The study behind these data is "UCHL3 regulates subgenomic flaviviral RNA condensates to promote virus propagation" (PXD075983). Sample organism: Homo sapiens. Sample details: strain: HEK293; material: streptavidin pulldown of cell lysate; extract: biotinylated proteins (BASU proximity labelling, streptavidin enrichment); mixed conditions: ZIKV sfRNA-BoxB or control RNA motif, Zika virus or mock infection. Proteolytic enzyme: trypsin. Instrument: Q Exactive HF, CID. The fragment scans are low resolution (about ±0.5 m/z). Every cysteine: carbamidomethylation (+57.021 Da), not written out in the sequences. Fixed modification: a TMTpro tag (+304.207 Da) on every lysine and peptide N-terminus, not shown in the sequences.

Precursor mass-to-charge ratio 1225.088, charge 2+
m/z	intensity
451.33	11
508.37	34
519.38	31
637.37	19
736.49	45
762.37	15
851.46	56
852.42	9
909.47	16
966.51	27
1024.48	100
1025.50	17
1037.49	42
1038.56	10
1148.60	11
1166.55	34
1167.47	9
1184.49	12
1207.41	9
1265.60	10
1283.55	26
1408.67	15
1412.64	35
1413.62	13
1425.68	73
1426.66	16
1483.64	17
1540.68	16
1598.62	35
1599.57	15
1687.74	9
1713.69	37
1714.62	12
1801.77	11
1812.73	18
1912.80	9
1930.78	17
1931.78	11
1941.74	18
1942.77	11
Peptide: VDENFDCVEADDVEGK (firm)
Mods: only the fixed ones; Bond coverage: 14 of 15; Source protein: Histone acetyltransferase type B catalytic subunit (HAT1, O14929); Taxon: Homo sapiens; Measured neutral mass: 2448.161 Da
What each peak is:
451.33	11	y1
508.37	34	y2
519.38	31	b2
637.37	19	y3
736.49	45	y4
762.37	15	b4
851.46	56	y5
852.42	9	y5 13C
909.47	16	b5
966.51	27	y6
1024.48	100	b6
1025.50	17	b6 13C
1037.49	42	y7
1038.56	10	y7 13C
1148.60	11	y8-H2O
1166.55	34	y8
1167.47	9	none
1184.49	12	b7
1207.41	9	none
1265.60	10	y9
1283.55	26	b8
1408.67	15	y10-NH3
1412.64	35	b9
1413.62	13	b9 13C
1425.68	73	y10
1426.66	16	y10 13C
1483.64	17	b10
1540.68	16	y11
1598.62	35	b11
1599.57	15	b11 13C
1687.74	9	y12
1713.69	37	b12
1714.62	12	b12 13C
1801.77	11	y13
1812.73	18	b13
1912.80	9	y14-H2O
1930.78	17	y14
1931.78	11	y14 13C
1941.74	18	b14
1942.77	11	b14 13C